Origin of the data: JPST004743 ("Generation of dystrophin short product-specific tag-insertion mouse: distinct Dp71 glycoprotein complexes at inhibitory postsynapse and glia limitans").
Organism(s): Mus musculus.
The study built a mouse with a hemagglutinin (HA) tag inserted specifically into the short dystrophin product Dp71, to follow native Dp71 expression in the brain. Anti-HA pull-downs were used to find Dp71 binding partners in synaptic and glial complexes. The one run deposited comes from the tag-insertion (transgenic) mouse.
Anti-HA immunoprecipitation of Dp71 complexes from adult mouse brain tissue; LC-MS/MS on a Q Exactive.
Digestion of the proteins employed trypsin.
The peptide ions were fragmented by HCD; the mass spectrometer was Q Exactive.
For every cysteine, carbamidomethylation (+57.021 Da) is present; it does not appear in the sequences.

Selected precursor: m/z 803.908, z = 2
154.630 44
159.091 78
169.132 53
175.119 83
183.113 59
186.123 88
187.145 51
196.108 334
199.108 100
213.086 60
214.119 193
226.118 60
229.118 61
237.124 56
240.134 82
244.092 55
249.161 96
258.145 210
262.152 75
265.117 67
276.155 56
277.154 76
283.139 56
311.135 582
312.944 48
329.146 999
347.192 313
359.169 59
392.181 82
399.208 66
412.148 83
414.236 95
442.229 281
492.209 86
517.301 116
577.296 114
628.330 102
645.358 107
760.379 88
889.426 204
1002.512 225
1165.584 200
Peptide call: [Formyl]-GKDLYLEDQGLAEK (75%); or GK[Formyl]DLYLEDQGLAEK (15%)
Protein match: Microtubule-associated protein 1A (Map1a, Q9QYR6)
Taxon: Mus musculus
Precursor neutral mass: 1605.801 Da
Labelled peaks (best match): 276.155: y2 | 347.192: y3 | 517.301: y5 | 645.358: y6 | 760.379: y7 | 889.426: y8 | 1002.512: y9 | 1165.584: y10 | 214.119: b2 | 329.146: b3 | 442.229: b4 | 258.145: y2-H2O | 628.330: y6-NH3 | 196.108: b2-H2O | 311.135: b3-H2O | 186.123: a2 | 414.236: a4 | 229.118: int DL | 244.092: int DQ | 249.161: int LY-CO | 277.154: int LY | 392.181: int DLY